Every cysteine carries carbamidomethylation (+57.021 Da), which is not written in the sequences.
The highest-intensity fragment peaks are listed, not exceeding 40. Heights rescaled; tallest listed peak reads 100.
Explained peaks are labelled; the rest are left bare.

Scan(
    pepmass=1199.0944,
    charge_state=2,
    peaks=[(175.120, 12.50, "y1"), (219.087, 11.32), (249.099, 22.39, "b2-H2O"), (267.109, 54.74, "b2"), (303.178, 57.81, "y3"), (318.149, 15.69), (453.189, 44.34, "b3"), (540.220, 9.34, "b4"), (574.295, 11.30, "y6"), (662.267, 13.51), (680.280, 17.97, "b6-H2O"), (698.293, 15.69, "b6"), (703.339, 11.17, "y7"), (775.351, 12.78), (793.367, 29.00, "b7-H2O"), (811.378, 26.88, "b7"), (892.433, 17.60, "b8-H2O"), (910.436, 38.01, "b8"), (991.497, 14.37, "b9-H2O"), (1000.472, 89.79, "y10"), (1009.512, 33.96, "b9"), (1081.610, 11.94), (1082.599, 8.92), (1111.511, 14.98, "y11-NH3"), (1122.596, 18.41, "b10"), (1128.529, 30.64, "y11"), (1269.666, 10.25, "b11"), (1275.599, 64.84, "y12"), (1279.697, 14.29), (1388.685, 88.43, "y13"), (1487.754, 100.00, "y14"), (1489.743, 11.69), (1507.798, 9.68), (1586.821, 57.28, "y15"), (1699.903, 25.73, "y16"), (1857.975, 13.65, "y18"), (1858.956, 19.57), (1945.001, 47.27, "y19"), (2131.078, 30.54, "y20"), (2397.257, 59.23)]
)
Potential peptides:
1) EHWSGTLVVLFQPAEEVGDGAR	0.99
Monoisotopic mass: 2396.1761 Da
Explained intensity: 84%

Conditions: The origin of the sample is Streptomyces rimosus subsp. rimosus. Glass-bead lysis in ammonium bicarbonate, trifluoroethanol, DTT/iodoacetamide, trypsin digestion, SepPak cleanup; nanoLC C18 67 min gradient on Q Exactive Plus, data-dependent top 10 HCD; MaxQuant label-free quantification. The sample: material: cells. Peptides were generated by digestion with trypsin. Peaks come from MaxQuant's processed lists, in which most multiply charged fragments are given as 1+.